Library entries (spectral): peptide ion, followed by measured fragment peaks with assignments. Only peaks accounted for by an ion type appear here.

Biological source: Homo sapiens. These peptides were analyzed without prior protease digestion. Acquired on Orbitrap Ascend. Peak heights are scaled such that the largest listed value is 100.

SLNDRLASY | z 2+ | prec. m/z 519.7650
136.076	14	immonium Y
173.129	52	a2
182.081	17	y1
201.124	6	b2
251.102	2	y2-18
269.113	19	y2
386.179	1	int NDR
586.295	6	b5
609.336	4	y5
671.383	3	a6
699.380	7	b6
724.363	10	y6
742.421	8	a7
753.394	2	b7-17
770.416	35	b7
820.397	5	y7-18
821.385	5	y7-17
829.454	3	a8
838.406	100	y7
857.449	25	b8
951.487	2	y8
ID confidence: 99%

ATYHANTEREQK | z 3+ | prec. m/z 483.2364
110.071	15	immonium H
129.102	11	y1-18
130.086	5	y1-17
136.076	16	immonium Y
145.097	7	a2
147.113	3	y1
173.092	3	b2
209.104	5	int HA
257.161	4	y2-18
258.145	3	y2-17
273.135	4	int YH-28
275.172	3	y2
301.130	13	int YH
371.521	3	y9^3
372.166	2	int YHA
395.708	2	y6^2
402.179	2	int TYH
473.214	2	b4
479.732	3	y8-17^2
544.255	2	b5
547.777	2	y9-18^2
548.266	3	y9-17^2
560.317	2	y4
587.269	6	b10^2
629.302	2	y10-18^2
651.301	2	b11^2
790.407	3	y6
904.450	17	y7
958.465	4	y8-17
975.487	44	y8
1112.545	78	y9
1258.584	8	y10-17
1275.609	100	y10
1376.656	34	y11
1447.691	69	precursor
ID confidence: 99%